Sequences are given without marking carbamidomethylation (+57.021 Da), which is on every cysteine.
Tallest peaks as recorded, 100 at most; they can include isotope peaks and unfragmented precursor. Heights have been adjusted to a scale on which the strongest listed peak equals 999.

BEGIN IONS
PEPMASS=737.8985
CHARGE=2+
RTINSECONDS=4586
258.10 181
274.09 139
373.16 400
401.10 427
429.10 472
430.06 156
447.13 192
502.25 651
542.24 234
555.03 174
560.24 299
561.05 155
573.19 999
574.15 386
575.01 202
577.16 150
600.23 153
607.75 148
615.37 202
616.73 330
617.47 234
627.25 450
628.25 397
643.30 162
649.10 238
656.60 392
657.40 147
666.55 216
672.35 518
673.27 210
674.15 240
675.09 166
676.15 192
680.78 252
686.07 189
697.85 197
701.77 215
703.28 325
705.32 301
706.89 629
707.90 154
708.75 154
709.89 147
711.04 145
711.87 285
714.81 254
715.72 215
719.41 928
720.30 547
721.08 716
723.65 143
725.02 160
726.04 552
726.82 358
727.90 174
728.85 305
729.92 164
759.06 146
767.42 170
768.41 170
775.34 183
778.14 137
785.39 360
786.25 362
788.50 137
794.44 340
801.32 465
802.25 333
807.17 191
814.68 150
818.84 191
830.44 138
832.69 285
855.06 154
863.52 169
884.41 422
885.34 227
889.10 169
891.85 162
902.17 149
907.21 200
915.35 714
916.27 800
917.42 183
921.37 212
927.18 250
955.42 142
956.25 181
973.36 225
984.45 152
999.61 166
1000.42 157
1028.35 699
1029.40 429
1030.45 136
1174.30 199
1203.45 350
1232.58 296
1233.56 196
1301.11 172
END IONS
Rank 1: EIGFLNEVAEVVR
Assignment confidence: 0.98
Modified residues: none
Bond coverage: 9 of 12
Stretches of unproven order: E1-I2, G3-F4, V12-R13
Fragment ions: 274.09: y(2) +VR, 373.16: y(3) +V, 502.25: y(4) +E, 573.19: y(5) +A, 672.35: y(6) +V, 801.32: y(7) +E, 401.10: y(7)^2, 915.35: y(8) +N, 1028.35: y(9) +L, 1232.58: y(11) +GF, 616.73: y(11)^2, 447.13: b(4), 560.24: b(5) +L, 674.15: b(6) +N, 973.36: b(9) +EVA, 429.10: b(4)-H2O, 542.24: b(5)-H2O, 955.42: b(9)-H2O, 728.85: p-H2O^2, 430.06: b(4)-H2O 13C, 574.15: y(5) 13C, 673.27: y(6) 13C, 1029.40: y(9) 13C, 1233.56: y(11) 13C

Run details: The proteins had been digested by trypsin. Note that fragmentation was by CID. MS2 resolution: low (0.5 m/z tolerance).